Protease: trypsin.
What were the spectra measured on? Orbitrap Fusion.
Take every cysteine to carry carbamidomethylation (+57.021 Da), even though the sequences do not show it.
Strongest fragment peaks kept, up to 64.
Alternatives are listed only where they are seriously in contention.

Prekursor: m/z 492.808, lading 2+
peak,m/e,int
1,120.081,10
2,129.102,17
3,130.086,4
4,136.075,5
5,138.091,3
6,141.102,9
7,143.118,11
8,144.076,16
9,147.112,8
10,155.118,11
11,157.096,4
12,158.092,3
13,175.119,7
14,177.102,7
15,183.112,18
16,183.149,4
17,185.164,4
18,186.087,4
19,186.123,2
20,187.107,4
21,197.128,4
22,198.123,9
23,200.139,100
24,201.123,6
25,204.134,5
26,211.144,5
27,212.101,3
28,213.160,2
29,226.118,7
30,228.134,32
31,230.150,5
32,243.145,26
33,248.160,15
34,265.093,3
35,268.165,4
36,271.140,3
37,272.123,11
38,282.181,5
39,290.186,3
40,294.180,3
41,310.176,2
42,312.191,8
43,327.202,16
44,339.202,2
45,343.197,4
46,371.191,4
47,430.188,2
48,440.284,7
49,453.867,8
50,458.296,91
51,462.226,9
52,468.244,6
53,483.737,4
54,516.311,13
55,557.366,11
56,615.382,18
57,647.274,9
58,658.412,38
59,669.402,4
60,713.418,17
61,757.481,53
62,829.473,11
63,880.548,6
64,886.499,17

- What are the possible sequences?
  NLVTVPLTK [secure]

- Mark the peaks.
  {"a2": 200.139, "y4": 458.296, "y7": 757.481, "y6": 658.412, "b2": 228.134, "internal-VT-H2O": 183.112, "y1-H2O": 129.102, "b3": 327.202, "y2": 248.160, "y5": 557.366, "internal-PLT": 312.191, "y1": 147.112, "y4-H2O": 440.284, "internal-VT": 201.123, "internal-PL": 211.144, "y2-H2O": 230.150, "internal-LV-CO": 185.164, "internal-PL-CO": 183.149, "y1-NH3": 130.086, "internal-VP": 197.128, "internal-PLT-H2O": 294.180, "internal-LV": 213.160, "b3-NH3": 310.176}

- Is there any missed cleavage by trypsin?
  The peptide contains none.

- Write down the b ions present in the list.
  b2 and b3.